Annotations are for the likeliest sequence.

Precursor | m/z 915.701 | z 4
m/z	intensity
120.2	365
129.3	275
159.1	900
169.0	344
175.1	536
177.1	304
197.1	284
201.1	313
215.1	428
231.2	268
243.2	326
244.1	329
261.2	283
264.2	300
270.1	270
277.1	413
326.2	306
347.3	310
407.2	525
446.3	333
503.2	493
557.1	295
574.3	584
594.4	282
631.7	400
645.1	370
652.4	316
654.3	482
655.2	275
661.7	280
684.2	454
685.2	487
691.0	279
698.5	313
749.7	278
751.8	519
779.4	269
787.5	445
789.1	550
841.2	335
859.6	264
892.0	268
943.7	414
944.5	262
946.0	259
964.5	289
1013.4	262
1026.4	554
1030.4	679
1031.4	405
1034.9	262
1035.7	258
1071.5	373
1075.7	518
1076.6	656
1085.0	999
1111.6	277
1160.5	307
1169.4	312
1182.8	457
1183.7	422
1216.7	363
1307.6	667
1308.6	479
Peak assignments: 347.3 -> y3 +SLK; 446.3 -> y4 +V; 503.2 -> y5 +G; 574.3 -> y6 +A; 787.5 -> y8 +NV; 943.7 -> y10 +GV; 1030.4 -> y11 +S; 1216.7 -> y12 +W; 270.1 -> b3 +LGV; 407.2 -> b4 +H; 594.4 -> b11++; 661.7 -> b19+++; 1013.4 -> y11-NH3; 892.0 -> y18-H3PO4++; 946.0 -> y27-H2O+++; 1075.7 -> b21-H3PO4++; 779.4 -> a8; 159.1 -> immonium W; 1031.4 -> y11 M+1
Best hit: LGVHPLSCHGWVLGEHGDSS[Phospho]VPVWSGVNVAGVSLK - 0.45; or LGVHPLSCHGWVLGEHGDS[Phospho]SVPVWSGVNVAGVSLK - 0.40; or LGVHPLS[Phospho]CHGWVLGEHGDSSVPVWSGVNVAGVSLK - 0.15
Localization is not certain.
Source protein: L-lactate dehydrogenase A chain (Ldha, P04642); Protein positions: 178-212; Protein's organism: Rattus norvegicus

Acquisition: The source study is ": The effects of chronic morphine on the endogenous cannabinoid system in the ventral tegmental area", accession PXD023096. Sampled organism(s): Rattus norvegicus. Ventral tegmental area tissue was lysed in RIPA buffer; 100 µg protein was run on SDS-PAGE, each lane cut into 7 slices, in-gel trypsin digested and C18 desalted. NanoLC-ESI-MS/MS in positive mode on an Orbitrap Fusion Lumos; label-free quantification in Progenesis QI. Recorded for this sample: strain: Sprague Dawley; material: ventral tegmental area tissue; extract: RIPA lysate, SDS-PAGE in-gel trypsin digest. Spectra were acquired on Orbitrap Fusion Lumos. Fragment masses are of low resolution, good to about 0.5 m/z.